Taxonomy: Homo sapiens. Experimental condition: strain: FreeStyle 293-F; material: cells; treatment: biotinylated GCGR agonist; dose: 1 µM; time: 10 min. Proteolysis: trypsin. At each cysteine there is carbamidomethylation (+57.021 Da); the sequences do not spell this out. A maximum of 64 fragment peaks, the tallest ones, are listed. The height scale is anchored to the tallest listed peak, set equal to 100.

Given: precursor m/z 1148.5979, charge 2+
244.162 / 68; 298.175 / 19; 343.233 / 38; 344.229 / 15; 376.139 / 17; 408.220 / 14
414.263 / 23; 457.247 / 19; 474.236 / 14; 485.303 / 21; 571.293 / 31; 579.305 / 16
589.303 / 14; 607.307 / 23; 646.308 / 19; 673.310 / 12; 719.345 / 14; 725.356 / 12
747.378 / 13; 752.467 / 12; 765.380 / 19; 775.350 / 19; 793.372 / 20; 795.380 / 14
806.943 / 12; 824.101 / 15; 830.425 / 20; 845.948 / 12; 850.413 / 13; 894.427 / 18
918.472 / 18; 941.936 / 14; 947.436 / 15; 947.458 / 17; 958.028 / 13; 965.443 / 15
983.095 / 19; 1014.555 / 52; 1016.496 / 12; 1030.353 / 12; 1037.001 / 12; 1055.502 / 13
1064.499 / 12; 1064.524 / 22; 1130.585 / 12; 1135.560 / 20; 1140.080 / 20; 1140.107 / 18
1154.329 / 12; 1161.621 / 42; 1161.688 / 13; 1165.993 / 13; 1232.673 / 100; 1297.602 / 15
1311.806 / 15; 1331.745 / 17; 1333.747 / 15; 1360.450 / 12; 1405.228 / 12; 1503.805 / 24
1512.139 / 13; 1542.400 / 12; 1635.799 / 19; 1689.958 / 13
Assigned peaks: 244.162 is y2; 343.233 is y3; 414.263 is y4; 485.303 is y5; 752.467 is y8; 1014.555 is y10; 1161.621 is y11; 1232.673 is y12; 1331.745 is y13; 1503.805 is y15; 607.307 is b6; 793.372 is b8; 894.427 is b9; 965.443 is b10; 1064.524 is b11; 1135.560 is b12; 589.303 is b6-H2O; 646.308 is b7-H2O; 775.350 is b8-H2O; 947.458 is b10-H2O; 765.380 is a8; 1140.080 is p-NH3++
Proposed peptide: AYTASLGETAVAFDFGPLAAVPK (high)
Modified residues: none
Mass error: +1.1 ppm
Explained intensity: 50%
Protein: Nuclear pore complex protein Nup88 (NUP88, Q99567)
Position in protein: 229-251
Protein's organism: Homo sapiens
Neutral mass: 2295.181 Da
Order not shown by the fragments: A1-L6, G7-E8, D14-F15, G16-L18, P22-K23